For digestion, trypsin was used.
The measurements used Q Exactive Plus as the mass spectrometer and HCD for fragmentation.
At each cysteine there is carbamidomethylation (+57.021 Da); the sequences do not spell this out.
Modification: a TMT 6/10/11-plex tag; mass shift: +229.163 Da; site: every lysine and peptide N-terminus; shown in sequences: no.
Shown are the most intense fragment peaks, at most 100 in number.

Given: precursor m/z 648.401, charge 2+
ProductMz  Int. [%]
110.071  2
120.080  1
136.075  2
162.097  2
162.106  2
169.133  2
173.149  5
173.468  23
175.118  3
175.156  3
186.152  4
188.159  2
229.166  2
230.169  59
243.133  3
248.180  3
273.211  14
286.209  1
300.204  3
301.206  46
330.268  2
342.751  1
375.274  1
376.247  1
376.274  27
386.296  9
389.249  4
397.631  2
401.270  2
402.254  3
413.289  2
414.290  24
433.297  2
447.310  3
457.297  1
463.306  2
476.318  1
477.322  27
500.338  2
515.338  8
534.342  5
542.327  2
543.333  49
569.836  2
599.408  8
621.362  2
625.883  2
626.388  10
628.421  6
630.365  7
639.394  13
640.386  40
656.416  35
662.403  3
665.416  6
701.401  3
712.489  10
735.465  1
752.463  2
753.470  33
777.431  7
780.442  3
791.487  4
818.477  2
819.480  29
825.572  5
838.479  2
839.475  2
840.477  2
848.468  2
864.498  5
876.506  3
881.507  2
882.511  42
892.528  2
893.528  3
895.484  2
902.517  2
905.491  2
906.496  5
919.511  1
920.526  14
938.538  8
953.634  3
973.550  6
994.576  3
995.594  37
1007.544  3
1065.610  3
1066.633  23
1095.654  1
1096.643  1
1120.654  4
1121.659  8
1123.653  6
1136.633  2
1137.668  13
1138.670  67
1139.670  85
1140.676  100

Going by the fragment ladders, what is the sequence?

Since the precursor at m/z 648.401 has charge 2+, its neutral mass is 1294.787 Da.

y ions read from the C-terminal end; the starting point is water plus a proton (19.018):
y1 376.274: +357.256 = K(+229.16)
y2 477.322: +101.048 = T
y3 640.386: +163.064 = Y
y4 753.470: +113.084 = L/I
y5 882.511: +129.041 = E
y6 995.594: +113.083 = L/I
Gap between the last y ion and the whole peptide (MH+): 300.20 = A with the terminal +229.16

b ladder, starting at 1.007 for a proton, read from the N-terminus:
b1 301.206: +300.199 = A with the terminal +229.16
b2 414.290: +113.084 = L/I
b3 543.333: +129.043 = E
b4 656.416: +113.083 = L/I
b5 819.480: +163.064 = Y
b6 920.526: +101.046 = T
From the last b ion to the whole peptide (MH+ - H2O): 357.26 = K(+229.16)

The assignment is AIELYTK, and calculation gives its mass as 1294.790 Da. The ladders do not distinguish L from I.

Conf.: 99%
Assignments:
ion	m/z
immonium Y	136.075
intact tag	230.169
int. IE	243.133
a1	273.211
b1	301.206
y1	376.274
a2	386.296
b2	414.290
y2	477.322
a3	515.338
b3	543.333
a4	628.421
parent-H2O++	639.394
y3	640.386
b4	656.416
y4-H2O	735.465
y4	753.470
a5	791.487
b5	819.480
y5-H2O	864.498
y5	882.511
a6	892.528
b6-H2O	902.517
b6	920.526
y6	995.594
Probable second peptide in the scan: GLGYGIDTIR (2+, m/z 647.37): y1 175.118, y3 389.249, b3 457.297, b7 905.491, y9 1007.544